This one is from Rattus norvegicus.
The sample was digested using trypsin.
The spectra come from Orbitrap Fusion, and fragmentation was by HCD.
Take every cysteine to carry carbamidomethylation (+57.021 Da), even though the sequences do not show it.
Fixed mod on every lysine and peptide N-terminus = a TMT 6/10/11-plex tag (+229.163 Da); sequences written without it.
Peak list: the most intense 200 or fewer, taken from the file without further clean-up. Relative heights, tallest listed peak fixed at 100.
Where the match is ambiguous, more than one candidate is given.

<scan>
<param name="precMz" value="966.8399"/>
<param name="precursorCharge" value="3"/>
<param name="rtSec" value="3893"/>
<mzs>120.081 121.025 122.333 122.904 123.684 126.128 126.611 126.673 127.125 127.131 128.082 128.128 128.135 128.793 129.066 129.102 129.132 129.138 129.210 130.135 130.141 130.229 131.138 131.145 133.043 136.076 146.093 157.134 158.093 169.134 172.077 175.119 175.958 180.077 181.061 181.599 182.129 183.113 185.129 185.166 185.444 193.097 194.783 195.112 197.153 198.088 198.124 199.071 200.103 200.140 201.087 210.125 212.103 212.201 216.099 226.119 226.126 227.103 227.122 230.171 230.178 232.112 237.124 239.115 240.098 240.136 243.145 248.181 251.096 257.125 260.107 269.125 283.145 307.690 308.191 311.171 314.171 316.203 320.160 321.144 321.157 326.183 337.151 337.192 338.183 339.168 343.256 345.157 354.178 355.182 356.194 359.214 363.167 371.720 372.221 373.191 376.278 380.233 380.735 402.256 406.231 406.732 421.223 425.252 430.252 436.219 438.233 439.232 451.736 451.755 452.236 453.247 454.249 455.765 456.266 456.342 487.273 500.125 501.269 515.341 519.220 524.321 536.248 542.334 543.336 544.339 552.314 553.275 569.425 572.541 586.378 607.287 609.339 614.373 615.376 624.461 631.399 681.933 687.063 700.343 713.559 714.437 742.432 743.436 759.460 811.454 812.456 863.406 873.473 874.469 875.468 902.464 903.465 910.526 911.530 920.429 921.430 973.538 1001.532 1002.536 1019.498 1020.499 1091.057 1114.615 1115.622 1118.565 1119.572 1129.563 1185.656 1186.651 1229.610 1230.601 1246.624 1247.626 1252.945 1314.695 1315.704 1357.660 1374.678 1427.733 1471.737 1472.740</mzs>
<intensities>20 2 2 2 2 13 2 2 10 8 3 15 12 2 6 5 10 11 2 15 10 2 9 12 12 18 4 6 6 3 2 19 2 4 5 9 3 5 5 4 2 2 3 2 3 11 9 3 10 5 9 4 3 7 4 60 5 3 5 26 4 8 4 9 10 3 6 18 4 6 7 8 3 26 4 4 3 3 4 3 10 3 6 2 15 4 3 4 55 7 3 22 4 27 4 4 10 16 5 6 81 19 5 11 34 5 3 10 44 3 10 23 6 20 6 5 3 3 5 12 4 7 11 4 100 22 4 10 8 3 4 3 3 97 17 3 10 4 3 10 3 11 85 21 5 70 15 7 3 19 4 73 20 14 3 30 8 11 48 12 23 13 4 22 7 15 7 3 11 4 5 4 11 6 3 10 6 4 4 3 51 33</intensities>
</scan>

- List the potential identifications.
  EALAQCVLAEIPQQVVGYFNTYR
Est. probability: 99%

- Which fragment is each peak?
  - 175.119: y1 +R
- 338.183: y2 +Y
- 439.232: y3 +T
- 553.275: y4 +N
- 700.343: y5 +F
- 863.406: y6 +Y
- 920.429: y7 +G
- 1019.498: y8 +V
- 1118.565: y9 +V
- 1246.624: y10 +Q
- 1374.678: y11 +Q
- 1471.737: y12 +P
- 359.214: b1 +E
- 430.252: b2 +A
- 543.336: b3 +L
- 614.373: b4 +A
- 742.432: b5 +Q
- 902.464: b6 +C
- 1001.532: b7 +V
- 1114.615: b8 +L
- 1185.656: b9 +A
- 1314.695: b10 +E
- 158.093: y1-17
- 321.157: y2-17
- 421.223: y3-18
- 536.248: y4-17
- 1229.610: y10-17
- 1357.660: y11-17
- 402.256: a2
- 515.341: a3
- 586.378: a4
- 714.437: a5
- 874.469: a6
- 973.538: a7
- 157.134: int AL-28
- 185.129: int AL
- 198.088: int NT-18
- 198.124: int PQ-28
- 200.103: int AQ
- 201.087: int AE
- 216.099: int NT
- 226.119: int PQ
- 232.112: int CV-28
- 257.125: int QQ
- 260.107: int CV
- 314.171: int LAE
- 320.160: int VGY
- 345.157: int FNT-18
- 354.178: int PQQ
- 356.194: int QQV
- 363.167: int FNT
- 373.191: int CVL
- 453.247: int PQQV
- 552.314: int PQQVV
- 609.339: int PQQVVG
- 120.081: immonium F
- 133.043: immonium C(cam)
- 136.076: immonium Y
- 230.171: cleaved tag
- 126.128: reporter
- 127.125: reporter
- 127.131: reporter
- 128.128: reporter
- 128.135: reporter
- 129.132: reporter
- 129.138: reporter
- 130.135: reporter
- 130.141: reporter
- 131.138: reporter
- 131.145: reporter
- 227.122: int PQ+i
- 355.182: int PQQ+i
- 454.249: int PQQV+i
- 544.339: b3+i
- 615.376: b4+i
- 743.436: b5+i
- 875.468: a6+i
- 903.465: b6+i
- 921.430: y7+i
- 1002.536: b7+i
- 1020.499: y8+i
- 1115.622: b8+i
- 1119.572: y9+i
- 1186.651: b9+i
- 1247.626: y10+i
- 1315.704: b10+i
- 1472.740: y12+i

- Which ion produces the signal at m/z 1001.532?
  m/z 1001.532 is labelled b7, which refers to the first 7 residues (EALAQCV), charge 1+.

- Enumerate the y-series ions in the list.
  y1, y2, y3, y4, y5, y6, y7, y8, y9, y10, y11 and y12.

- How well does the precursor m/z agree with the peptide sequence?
  By calculation the m/z is 966.8389, which means an error of +1.0 ppm.

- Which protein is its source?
  Copine 3 (Cpne3, D3ZLA3), residues 596 to 618.